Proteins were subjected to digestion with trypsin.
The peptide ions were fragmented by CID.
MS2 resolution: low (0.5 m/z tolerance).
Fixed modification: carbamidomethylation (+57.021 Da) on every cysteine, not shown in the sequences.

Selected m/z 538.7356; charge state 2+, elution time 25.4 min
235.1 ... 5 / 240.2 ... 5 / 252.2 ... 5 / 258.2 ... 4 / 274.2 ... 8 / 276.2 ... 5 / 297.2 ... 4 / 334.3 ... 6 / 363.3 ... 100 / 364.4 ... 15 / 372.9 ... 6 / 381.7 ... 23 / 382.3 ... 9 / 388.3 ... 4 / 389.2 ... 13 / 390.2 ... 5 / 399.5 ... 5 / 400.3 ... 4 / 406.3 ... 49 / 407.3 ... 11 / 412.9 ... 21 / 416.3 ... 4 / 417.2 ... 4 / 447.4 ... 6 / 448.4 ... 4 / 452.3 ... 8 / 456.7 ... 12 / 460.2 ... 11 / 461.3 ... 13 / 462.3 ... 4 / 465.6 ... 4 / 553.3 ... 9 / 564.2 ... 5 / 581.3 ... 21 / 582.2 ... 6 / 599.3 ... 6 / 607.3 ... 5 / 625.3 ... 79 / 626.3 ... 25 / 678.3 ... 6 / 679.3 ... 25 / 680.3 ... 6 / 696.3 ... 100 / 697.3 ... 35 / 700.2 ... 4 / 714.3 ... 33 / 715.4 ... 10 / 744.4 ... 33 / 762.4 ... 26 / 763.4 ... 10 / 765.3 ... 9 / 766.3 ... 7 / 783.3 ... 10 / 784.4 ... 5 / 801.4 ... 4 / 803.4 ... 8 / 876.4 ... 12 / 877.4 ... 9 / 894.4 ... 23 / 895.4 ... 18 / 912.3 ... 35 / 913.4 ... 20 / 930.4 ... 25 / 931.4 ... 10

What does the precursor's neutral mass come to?
1075.457 Da, which is the difference m/z − 1.00728 multiplied by 2.

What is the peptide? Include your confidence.
EANHFDSEK (99%)

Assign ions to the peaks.
276.2 is y2, 363.3 is y3, 625.3 is y5, 762.4 is y6, 381.7 is y6^2, 876.4 is y7, 452.3 is b4, 599.3 is b5, 714.3 is b6, 801.4 is b7, 930.4 is b8, 258.2 is y2-H2O, 460.2 is y4-H2O, 461.3 is y4-NH3, 607.3 is y5-H2O, 297.2 is b3-H2O, 581.3 is b5-H2O, 696.3 is b6-H2O, 783.3 is b7-H2O, 912.3 is b8-H2O, 364.4 is y3 iso1, 462.3 is y4-NH3 iso1, 626.3 is y5 iso1, 697.3 is b6-H2O iso1, 715.4 is b6 iso1, 763.4 is y6 iso1, 931.4 is b8 iso1

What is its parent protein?
Uncharacterized protein (B9G79_16645, A0A1Z3NC78, Bdellovibrio bacteriovorus), residues 250 to 258.

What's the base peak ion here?
The ion observed at m/z 696.3 is b6-H2O. It represents the first 6 residues (EANHFD), charge 1+ after loss of water.